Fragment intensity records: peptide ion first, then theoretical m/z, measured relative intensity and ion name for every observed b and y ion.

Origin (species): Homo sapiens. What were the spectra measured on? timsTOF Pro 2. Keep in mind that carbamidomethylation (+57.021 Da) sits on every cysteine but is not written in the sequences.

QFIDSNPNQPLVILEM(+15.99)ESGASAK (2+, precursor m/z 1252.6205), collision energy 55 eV
376.219 <1000> [y4]
504.245 <579> [b4]
649.315 <455> [y7]
705.320 <859> [b6]
796.351 <661> [y8]
916.416 <264> [b8]
1038.477 <942> [y10]
1044.474 <760> [b9]
1254.611 <793> [b11]

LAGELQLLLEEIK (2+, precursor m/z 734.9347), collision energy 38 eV
242.150 <360> [b3]
371.193 <357> [b4]
389.239 <325> [y3]
484.277 <237> [b5]
518.282 <367> [y4]
612.335 <378> [b6]
631.366 <565> [y5]
725.419 <410> [b7]
744.450 <859> [y6]
838.503 <367> [b8]
857.534 <1000> [y7]
951.587 <194> [b9]
985.593 <226> [y8]
1080.630 <198> [b10]
1098.677 <205> [y9]
1209.672 <134> [b11]
1284.741 <470> [y11]
1355.778 <237> [y12]

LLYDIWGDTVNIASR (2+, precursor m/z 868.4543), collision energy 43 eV
446.272 <174> [y4]
505.266 <1000> [b4]
618.350 <863> [b5]
760.431 <541> [y7]
804.429 <571> [b6]
875.458 <466> [y8]
932.480 <391> [y9]
1118.559 <571> [y10]
1509.733 <354> [y13]

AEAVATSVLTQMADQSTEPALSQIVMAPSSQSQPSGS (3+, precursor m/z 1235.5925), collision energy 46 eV
347.156 <1000> [y4]
543.277 <415> [b6]
562.247 <436> [y6]
630.309 <432> [b7]
690.305 <303> [y7]
842.462 <585> [b9]
961.422 <573> [y10]
1032.459 <308> [y11]
1163.500 <103> [y12]
1202.609 <419> [b12]
1273.646 <179> [b13]
1375.652 <209> [y14]
1516.731 <94> [b15]
1603.763 <205> [b16]

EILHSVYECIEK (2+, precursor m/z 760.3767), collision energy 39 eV
243.134 <488> [b2]
276.155 <507> [y2]
356.218 <258> [b3]
389.239 <598> [y3]
493.277 <775> [b4]
549.270 <464> [y4]
580.309 <344> [b5]
678.313 <397> [y5]
679.377 <583> [b6]
841.376 <416> [y6]
842.441 <148> [b7]
940.444 <541> [y7]
971.483 <244> [b8]
1027.476 <895> [y8]
1131.514 <201> [b9]
1164.535 <1000> [y9]
1244.598 <392> [b10]
1277.620 <225> [y10]

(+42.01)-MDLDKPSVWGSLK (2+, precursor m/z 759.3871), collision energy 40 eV
289.085 <390> [b2]
347.229 <669> [y3]
402.169 <826> [b3]
404.250 <441> [y4]
517.196 <352> [b4]
590.330 <369> [y5]
645.291 <381> [b5]
742.344 <835> [b6]
776.430 <203> [y7]
829.376 <157> [b7]
873.483 <1000> [y8]
928.444 <110> [b8]
1001.578 <381> [y9]
1116.605 <254> [y10]
1229.689 <313> [y11]

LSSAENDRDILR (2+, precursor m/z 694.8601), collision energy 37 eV
288.203 <394> [y2]
401.287 <1000> [y3]
488.235 <630> [b5]
516.314 <553> [y4]
672.415 <346> [y5]
873.406 <245> [b8]
988.433 <139> [b9]
1101.565 <404> [y9]
1214.601 <298> [b11]

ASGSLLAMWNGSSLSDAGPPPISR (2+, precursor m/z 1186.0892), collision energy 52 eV
472.288 <753> [y4]
529.298 <967> [b6]
600.335 <1000> [b7]
666.393 <427> [y6]
723.415 <640> [y7]
731.376 <333> [b8]
794.452 <373> [y8]
909.479 <660> [y9]
917.455 <393> [b9]
996.511 <813> [y10]

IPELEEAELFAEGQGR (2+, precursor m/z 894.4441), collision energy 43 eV
340.187 <519> [b3]
360.199 <152> [y3]
417.220 <1000> [y4]
453.271 <780> [b4]
546.263 <419> [y5]
582.313 <953> [b5]
617.300 <456> [y6]
711.356 <560> [b6]
764.369 <654> [y7]
782.393 <513> [b7]
877.453 <262> [y8]
911.436 <450> [b8]
1006.495 <304> [y9]
1024.520 <246> [b9]
1077.532 <361> [y10]
1206.575 <644> [y11]
1335.618 <534> [y12]

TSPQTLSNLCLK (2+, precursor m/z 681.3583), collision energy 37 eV
515.246 <649> [b5]
628.330 <390> [b6]
647.354 <1000> [y5]
734.387 <487> [y6]
847.471 <786> [y7]
948.518 <370> [y8]

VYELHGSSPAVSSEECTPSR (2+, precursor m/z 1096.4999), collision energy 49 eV
392.182 <1000> [b3]
460.251 <759> [y4]
505.266 <825> [b4]
620.282 <489> [y5]
642.325 <905> [b5]
699.346 <219> [b6]
786.378 <438> [b7]
873.410 <701> [b8]
965.399 <175> [y8]
1052.431 <606> [y9]
1319.590 <591> [y12]
1493.654 <635> [y14]

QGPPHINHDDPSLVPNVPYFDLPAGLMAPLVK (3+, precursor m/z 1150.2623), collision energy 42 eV
456.318 <543> [y4]
604.776 <662> [b11^2]
704.834 <199> [b13^2]
754.368 <801> [b14^2]
816.447 <364> [y15^2]
909.450 <980> [b17^2]
971.529 <960> [y18^2]
996.465 <430> [b9]
996.591 <271> [y10]
1113.042 <907> [b20^2]
1170.556 <589> [b21^2]
1631.887 <1000> [y15]

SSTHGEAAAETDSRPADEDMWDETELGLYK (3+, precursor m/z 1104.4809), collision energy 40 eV
413.178 <537> [b4]
593.366 <396> [y5]
599.242 <1000> [b6]
670.279 <746> [b7]
741.316 <784> [b8]
964.399 <410> [b19^2]
1122.958 <164> [b21^2]
1157.471 <209> [b12]
1186.023 <702> [y20^2]
1286.063 <515> [y22^2]

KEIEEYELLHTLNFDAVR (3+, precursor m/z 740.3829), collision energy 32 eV
536.780 <684> [y9^2]
593.322 <446> [y10^2]
607.320 <813> [y5]
629.314 <216> [b5]
693.351 <942> [b11^2]
714.386 <518> [y12^2]
721.363 <755> [y6]
792.377 <417> [b6]
834.447 <496> [y7]
860.439 <425> [y14^2]
921.420 <381> [b7]
935.495 <698> [y8]
937.962 <1000> [b15^2]
981.502 <611> [y16^2]
1046.023 <690> [y17^2]
1072.553 <158> [y9]
1147.588 <583> [b9]
1185.637 <245> [y10]